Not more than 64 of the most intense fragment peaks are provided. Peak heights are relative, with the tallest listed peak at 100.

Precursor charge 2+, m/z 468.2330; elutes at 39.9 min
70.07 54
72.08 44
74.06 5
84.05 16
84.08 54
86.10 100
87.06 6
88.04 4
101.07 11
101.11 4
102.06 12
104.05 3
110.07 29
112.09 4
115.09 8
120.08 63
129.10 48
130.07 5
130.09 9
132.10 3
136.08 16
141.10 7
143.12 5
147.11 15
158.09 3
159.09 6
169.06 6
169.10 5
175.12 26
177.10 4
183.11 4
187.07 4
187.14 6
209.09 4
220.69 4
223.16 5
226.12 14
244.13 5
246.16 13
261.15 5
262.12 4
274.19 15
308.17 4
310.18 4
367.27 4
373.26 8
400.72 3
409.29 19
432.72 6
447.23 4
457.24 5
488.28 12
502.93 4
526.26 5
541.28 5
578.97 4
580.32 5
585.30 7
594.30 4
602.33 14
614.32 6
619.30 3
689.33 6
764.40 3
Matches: {"EGFNDVVR": "99%"}
Elemental formula: C40H62N12O14
Calculated monoisotopic mass: 934.4508 Da
Precursor error: +0.6 ppm
Share of listed intensity explained: 31%
Cleavages seen: 6 of 7
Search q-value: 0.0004
Protein: Glutamyl-tRNA(Gln) amidotransferase subunit A, mitochondrial (QRSL1, Q9H0R6)
Residues: 367-374
Species: Homo sapiens
Order not shown by the fragments: E1-G2
Fragment assignments:
70.07 54 none
72.08 44 imm. V
74.06 5 none
84.05 16 imm. E-H2O
84.08 54 none
86.10 100 none
87.06 6 imm. N
88.04 4 imm. D
101.07 11 none
101.11 4 none
102.06 12 a1
104.05 3 none
110.07 29 none
112.09 4 imm. R-NH3
115.09 8 none
120.08 63 imm. F
129.10 48 none
130.07 5 none
130.09 9 none
132.10 3 none
136.08 16 none
141.10 7 none
143.12 5 none
147.11 15 none
158.09 3 y1-NH3
159.09 6 none
169.06 6 b2-H2O
169.10 5 none
175.12 26 y1
177.10 4 none
183.11 4 none
187.07 4 b2
187.14 6 none
209.09 4 none
220.69 4 none
223.16 5 none
226.12 14 none
244.13 5 none
246.16 13 none
261.15 5 none
262.12 4 none
274.19 15 y2
308.17 4 none
310.18 4 none
367.27 4 none
373.26 8 y3
400.72 3 none
409.29 19 none
432.72 6 none
447.23 4 none
457.24 5 none
488.28 12 y4
502.93 4 none
526.26 5 none
541.28 5 none
578.97 4 none
580.32 5 none
585.30 7 y5-NH3
594.30 4 none
602.33 14 y5
614.32 6 none
619.30 3 none
689.33 6 none
764.40 3 none

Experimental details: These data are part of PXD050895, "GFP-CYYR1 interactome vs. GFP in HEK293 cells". Biological source: Homo sapiens. Digestion was done with trypsin. Acquisition: HCD on Q Exactive HF-X.